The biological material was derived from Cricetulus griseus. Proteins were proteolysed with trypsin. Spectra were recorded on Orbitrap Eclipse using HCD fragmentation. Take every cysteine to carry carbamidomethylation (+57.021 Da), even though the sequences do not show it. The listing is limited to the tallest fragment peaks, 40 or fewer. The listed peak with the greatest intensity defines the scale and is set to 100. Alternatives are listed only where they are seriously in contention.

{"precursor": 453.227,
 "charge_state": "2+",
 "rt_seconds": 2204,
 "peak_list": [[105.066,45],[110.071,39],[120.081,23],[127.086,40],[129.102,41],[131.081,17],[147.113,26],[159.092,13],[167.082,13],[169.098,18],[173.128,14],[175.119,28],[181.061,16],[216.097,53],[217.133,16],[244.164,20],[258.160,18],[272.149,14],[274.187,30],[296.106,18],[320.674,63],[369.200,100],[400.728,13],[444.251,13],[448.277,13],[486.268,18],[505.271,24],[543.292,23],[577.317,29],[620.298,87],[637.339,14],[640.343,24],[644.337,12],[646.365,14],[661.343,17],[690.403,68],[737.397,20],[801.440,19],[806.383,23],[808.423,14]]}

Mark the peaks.
175.119 [y1], 505.271 [y5], 620.298 [y6], 806.383 [y7], 258.160 [a2], 159.092 [Imm-W]

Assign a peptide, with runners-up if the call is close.
VWDTTAGR 98%

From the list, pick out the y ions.
y1, y5, y6 and y7.

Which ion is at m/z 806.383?
At m/z 806.383: y7, corresponding to the last 7 residues (WDTTAGR), charge 1+.

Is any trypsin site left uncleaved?
None were missed.